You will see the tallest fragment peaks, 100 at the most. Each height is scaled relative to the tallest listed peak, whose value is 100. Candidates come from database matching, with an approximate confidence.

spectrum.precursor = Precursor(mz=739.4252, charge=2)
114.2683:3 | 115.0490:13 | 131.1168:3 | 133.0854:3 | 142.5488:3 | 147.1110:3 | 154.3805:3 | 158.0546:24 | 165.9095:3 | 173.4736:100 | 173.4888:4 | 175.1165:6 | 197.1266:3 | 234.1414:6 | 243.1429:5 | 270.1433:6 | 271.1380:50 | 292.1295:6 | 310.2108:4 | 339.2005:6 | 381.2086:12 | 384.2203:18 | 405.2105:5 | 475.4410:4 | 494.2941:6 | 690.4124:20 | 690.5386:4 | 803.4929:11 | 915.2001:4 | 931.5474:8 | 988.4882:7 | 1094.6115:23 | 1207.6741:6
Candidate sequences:
  [+43.0058]-NLIYQLPVIFSK (90%)
Modified residues: carbamylation on the N-terminus; Calculated monoisotopic mass: 1476.8341 Da; Error: +1.2 ppm; Intensity explained: 55%; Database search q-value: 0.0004; Source protein: EH domain-containing protein 2 (H4Q32_014268, A0ABQ8LTC3); Organism: Labeo rohita; Stretches of unproven order: P7-V8
Fragment annotation: 147.1110 [y1 +K], 234.1414 [y2 +S], 381.2086 [y3 +F], 494.2941 [y4 +I], 690.4124 [y6 +PV], 803.4929 [y7 +L], 931.5474 [y8 +Q], 1094.6115 [y9 +Y], 1207.6741 [y10 +I], 158.0546 [b1 +[+43.0058]-N], 271.1380 [b2 +L], 384.2203 [b3 +I], 243.1429 [a2], 197.1266 [int(PV)], 310.2108 [int(LPV)], 339.2005 [int(QLP)], 405.2105 [int(IYQ)]

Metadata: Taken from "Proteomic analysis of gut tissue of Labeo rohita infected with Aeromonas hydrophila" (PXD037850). The sample was obtained from Labeo rohita. SDS lysis, FASP trypsin digestion, C18 tip cleanup; 1 ug peptides on Easy-nLC 1200 with Orbitrap Fusion, 120 min gradient, DDA, label-free quantification. The sample: material: intestine tissue; treatment: vehicle (PBS injection); time: 48 hours post infection. Proteolysis: trypsin. The spectra come from Orbitrap Fusion, and fragmentation was by HCD.